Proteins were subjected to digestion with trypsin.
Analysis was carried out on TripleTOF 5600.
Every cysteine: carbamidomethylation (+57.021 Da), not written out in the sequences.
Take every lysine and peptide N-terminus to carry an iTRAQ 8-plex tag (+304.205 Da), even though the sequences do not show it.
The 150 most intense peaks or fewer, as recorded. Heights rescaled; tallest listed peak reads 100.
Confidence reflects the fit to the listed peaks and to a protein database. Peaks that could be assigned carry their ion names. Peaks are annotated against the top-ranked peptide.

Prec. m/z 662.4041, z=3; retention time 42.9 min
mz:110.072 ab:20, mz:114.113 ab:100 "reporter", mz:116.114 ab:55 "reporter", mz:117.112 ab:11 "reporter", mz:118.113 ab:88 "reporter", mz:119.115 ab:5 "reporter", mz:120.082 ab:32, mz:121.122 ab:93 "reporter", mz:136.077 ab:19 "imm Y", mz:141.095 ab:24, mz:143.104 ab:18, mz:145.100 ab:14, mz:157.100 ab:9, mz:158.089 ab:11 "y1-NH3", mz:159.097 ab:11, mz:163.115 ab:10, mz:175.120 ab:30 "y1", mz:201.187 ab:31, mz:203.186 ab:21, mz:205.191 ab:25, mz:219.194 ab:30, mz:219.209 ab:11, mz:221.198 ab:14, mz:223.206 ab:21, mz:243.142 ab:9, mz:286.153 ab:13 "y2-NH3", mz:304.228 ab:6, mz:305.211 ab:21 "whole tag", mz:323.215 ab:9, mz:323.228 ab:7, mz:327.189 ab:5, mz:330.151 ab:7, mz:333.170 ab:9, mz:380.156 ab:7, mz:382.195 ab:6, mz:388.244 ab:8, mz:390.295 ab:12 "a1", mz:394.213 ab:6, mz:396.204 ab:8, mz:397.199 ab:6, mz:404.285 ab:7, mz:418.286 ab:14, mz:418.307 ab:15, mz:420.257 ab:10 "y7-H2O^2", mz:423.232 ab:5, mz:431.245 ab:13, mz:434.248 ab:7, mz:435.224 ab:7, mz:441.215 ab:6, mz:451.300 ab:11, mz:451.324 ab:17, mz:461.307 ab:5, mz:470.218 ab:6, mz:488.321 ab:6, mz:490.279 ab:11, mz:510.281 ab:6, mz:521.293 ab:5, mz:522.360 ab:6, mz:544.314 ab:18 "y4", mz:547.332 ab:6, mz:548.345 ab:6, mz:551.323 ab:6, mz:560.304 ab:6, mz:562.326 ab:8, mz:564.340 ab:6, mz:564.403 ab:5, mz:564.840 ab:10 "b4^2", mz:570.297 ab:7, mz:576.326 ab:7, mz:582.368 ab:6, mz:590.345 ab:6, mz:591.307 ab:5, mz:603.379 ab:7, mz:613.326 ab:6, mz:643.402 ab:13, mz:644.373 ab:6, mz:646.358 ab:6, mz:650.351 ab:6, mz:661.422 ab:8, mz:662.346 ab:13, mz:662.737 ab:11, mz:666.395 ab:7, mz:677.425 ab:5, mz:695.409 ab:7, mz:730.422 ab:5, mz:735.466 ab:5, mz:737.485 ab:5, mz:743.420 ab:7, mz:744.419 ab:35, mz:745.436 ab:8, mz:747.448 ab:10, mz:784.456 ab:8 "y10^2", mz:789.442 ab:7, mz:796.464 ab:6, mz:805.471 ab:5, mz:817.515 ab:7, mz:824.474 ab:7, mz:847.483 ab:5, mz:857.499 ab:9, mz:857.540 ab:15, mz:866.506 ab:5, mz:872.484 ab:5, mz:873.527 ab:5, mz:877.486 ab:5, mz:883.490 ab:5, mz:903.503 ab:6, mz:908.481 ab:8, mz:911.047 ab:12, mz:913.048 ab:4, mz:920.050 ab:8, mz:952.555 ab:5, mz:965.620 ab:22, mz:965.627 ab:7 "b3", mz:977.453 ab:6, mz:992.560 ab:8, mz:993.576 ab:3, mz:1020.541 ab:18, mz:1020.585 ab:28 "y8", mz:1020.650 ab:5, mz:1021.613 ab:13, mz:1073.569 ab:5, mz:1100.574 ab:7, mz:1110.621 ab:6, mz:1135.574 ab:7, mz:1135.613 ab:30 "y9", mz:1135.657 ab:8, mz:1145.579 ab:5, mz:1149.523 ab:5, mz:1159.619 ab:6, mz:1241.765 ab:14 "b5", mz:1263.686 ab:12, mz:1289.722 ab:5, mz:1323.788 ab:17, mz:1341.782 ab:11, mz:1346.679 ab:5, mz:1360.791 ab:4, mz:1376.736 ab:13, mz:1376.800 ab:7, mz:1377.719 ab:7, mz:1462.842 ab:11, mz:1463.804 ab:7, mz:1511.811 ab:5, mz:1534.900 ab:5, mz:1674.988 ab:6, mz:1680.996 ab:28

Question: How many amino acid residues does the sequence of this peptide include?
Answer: 11 amino acid residues.

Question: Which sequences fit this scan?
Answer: {"LKDYLTVLQQR": "99%"}

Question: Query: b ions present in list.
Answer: b3, b4 and b5.

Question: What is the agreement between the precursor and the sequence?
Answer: Theory gives m/z 662.4050; the error is then -1.3 ppm.

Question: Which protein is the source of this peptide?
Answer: ubiquitinyl hydrolase 1 (USP25, A0ABI7WIS7), residues 422 to 432.

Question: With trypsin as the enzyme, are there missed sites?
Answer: 1 found, after K2.